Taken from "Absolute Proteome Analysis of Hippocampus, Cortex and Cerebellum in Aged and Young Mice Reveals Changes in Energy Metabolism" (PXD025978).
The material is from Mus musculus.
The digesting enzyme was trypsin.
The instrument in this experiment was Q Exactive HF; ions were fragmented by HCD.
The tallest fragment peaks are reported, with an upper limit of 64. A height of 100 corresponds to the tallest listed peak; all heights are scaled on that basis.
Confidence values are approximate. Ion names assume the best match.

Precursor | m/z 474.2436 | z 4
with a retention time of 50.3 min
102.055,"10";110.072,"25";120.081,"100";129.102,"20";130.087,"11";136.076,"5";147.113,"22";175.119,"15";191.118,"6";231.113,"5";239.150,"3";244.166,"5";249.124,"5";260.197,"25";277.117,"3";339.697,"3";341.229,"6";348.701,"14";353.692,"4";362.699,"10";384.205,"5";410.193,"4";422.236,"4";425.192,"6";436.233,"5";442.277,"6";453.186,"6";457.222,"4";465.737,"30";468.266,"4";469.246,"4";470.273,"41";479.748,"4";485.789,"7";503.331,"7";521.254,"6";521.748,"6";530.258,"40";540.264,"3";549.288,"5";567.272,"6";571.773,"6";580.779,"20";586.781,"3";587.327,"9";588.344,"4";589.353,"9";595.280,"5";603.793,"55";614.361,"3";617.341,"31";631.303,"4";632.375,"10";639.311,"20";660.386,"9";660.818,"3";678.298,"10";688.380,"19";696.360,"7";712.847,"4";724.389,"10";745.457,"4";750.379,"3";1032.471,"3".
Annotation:
m/z 175.119: y(1) +R
m/z 540.264: y(4) +NNH
m/z 696.360: y(5) +R
m/z 384.205: y(6)++ +A
m/z 465.737: y(7)++ +Y
m/z 530.258: y(8)++ +E
m/z 603.793: y(9)++ +F
m/z 639.311: y(10)++ +A
m/z 712.847: y(11)++ +F
m/z 341.229: b(3) +RIA
m/z 470.273: b(4) +E
m/z 617.341: b(5) +F
m/z 688.380: b(6) +A
m/z 750.379: y(6)-NH3
m/z 457.222: y(7)-NH3++
m/z 521.254: y(8)-H2O++
m/z 521.748: y(8)-NH3++
m/z 595.280: y(9)-NH3++
m/z 442.277: a(4)
m/z 660.386: a(6)
m/z 249.124: internal EF-CO
m/z 277.117: internal EF
m/z 102.055: imm. E
m/z 110.072: imm. H
m/z 120.081: imm. F
m/z 136.076: imm. Y
Proposed peptide: RIAEFAFEYARNNHR
Match probability: 99%
Mods: none | Molecular formula: C84H124N28O23 | Monoisotopic mass: 1892.9394 Da | Precursor error: +3.1 ppm | Share of listed intensity explained: 62%